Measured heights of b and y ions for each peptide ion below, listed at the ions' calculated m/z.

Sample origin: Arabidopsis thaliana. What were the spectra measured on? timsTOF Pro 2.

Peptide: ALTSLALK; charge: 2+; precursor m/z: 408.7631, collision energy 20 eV
444.318[37] "y4"
486.292[47] "b5"
531.350[68] "y5"
632.398[100] "y6"
745.482[16] "y7"

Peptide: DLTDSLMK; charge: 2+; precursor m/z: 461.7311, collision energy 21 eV
278.153[61] "y2"
445.193[74] "b4"
478.269[100] "y4"
593.296[47] "y5"
694.344[97] "y6"
776.349[7] "b7"

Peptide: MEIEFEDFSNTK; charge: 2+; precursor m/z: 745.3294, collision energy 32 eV
261.090[84] "b2"
362.203[64] "y3"
374.174[56] "b3"
449.235[63] "y4"
503.217[38] "b4"
596.304[63] "y5"
779.328[34] "b6"
840.373[100] "y7"
894.355[26] "b7"
987.442[32] "y8"
1116.484[35] "y9"
1229.568[61] "y10"

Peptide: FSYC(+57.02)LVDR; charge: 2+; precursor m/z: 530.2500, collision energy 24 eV
235.108[73] "b2"
389.214[75] "y3"
502.298[70] "y4"
558.202[54] "b4"
662.329[51] "y5"
825.392[90] "y6"
912.424[100] "y7"

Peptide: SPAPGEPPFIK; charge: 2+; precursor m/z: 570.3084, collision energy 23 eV
504.318[39] "y4"
539.246[100] "b6"
601.371[78] "y5"
730.413[84] "y6"
787.435[38] "y7"
884.488[80] "y8"
955.525[81] "y9"
993.504[57] "b10"

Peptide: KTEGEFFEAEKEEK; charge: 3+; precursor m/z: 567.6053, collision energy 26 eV
276.155[75] "y2"
359.193[61] "b3"
367.190[91] "y6 2+"
545.257[31] "b5"
578.780[63] "y9 2+"
662.336[42] "y5"
671.812[57] "y11 2+"
692.325[36] "b6"
733.373[22] "y6"
736.333[100] "y12 2+"
777.852[4] "b13 2+"
839.393[23] "b7"
862.415[39] "y7"
1009.484[46] "y8"
1156.552[30] "y9"

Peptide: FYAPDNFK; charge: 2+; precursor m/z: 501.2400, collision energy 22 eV
311.139[33] "b2"
382.176[44] "b3"
408.224[58] "y3"
620.304[83] "y5"
691.341[100] "y6"
854.404[21] "y7"

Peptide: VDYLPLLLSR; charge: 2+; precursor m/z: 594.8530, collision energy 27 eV
378.166[10] "b3"
488.319[70] "y4"
601.403[100] "y5"
698.456[94] "y6"
811.540[42] "y7"
974.603[74] "y8"
1089.630[38] "y9"

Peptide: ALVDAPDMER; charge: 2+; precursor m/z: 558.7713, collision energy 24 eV
399.224[64] "b4"
435.202[13] "y3"
470.261[67] "b5"
550.229[43] "y4"
647.282[65] "y5"
718.319[46] "y6"
833.346[100] "y7"
932.414[56] "y8"
942.424[42] "b9"